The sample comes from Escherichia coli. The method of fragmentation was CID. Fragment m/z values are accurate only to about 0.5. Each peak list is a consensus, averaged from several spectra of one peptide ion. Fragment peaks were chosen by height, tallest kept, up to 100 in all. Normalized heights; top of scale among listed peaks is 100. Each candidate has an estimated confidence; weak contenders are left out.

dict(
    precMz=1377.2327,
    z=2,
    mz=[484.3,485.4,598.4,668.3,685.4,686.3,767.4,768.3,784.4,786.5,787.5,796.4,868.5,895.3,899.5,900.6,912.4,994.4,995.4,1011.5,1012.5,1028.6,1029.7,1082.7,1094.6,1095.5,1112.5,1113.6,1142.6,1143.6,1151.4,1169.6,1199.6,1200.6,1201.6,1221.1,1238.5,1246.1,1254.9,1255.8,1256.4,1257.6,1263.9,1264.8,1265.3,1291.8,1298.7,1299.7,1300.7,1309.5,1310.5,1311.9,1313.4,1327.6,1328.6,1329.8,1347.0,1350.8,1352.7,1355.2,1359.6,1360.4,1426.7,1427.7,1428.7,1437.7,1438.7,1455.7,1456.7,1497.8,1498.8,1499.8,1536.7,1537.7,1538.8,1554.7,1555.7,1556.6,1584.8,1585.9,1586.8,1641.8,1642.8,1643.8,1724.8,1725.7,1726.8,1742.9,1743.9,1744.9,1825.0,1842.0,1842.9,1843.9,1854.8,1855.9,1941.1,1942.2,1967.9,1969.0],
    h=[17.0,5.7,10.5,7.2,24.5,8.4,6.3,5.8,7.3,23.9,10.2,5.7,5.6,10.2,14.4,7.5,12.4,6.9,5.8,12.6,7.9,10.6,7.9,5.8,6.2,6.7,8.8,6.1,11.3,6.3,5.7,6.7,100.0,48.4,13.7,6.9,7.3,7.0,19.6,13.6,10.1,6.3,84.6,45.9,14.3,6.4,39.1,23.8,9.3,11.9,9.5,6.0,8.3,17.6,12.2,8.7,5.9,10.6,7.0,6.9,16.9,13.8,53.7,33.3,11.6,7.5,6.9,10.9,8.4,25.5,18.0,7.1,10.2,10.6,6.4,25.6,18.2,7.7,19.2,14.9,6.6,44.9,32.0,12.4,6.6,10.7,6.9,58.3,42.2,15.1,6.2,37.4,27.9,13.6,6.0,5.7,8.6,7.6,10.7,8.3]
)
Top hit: AGVPAGVFNVVTGSAGAVGNELTSNPLVR
Match probability: 99%
Mods: none | Calculated mass: 2752.4508 Da | Bond coverage: 18 of 28 | From protein: Succinate-semialdehyde dehydrogenase [NADP(+)] GabD (gabD, P25526) | Protein's organism: Escherichia coli | Stretches of unproven order: A1-G2, P4-N9, G16-A17, P26-R29
Peak identities:
y4 484.3
y4 M+1 485.4
y5 598.4
y6-NH3 668.3
y6 685.4
y6 M+1 686.3
y7 786.5
y7 M+1 787.5
b9-NH3 796.4
b10-NH3 895.3
y8 899.5
y8 M+1 900.6
b10 912.4
b11-NH3 994.4
b11 1011.5
b11 M+1 1012.5
y9 1028.6
y9 M+1 1029.7
b12-H2O 1094.6
b12-NH3 1095.5
b12 1112.5
b12 M+1 1113.6
y10 1142.6
y10 M+1 1143.6
b13 1169.6
y11 1199.6
y11 M+1 1200.6
b14-H2O 1238.5
y26++ 1263.9
y12 1298.7
y12 M+1 1299.7
y27++ 1313.4
b15 1327.6
b15 M+1 1328.6
y13-NH3 1352.7
y14 1426.7
y14 M+1 1427.7
b17-H2O 1437.7
b17 1455.7
b17 M+1 1456.7
y15 1497.8
y15 M+1 1498.8
b18-H2O 1536.7
b18-NH3 1537.7
b18-NH3 M+1 1538.8
b18 1554.7
b18 M+1 1555.7
y16 1584.8
y16 M+1 1585.9
y17 1641.8
y17 M+1 1642.8
y18-H2O 1724.8
y18 1742.9
y18 M+1 1743.9
y19-NH3 1825.0
y19 1842.0
y19 M+1 1842.9
b21 1854.8
b21 M+1 1855.9
y20 1941.1
y20 M+1 1942.2
b22 1967.9
b22 M+1 1969.0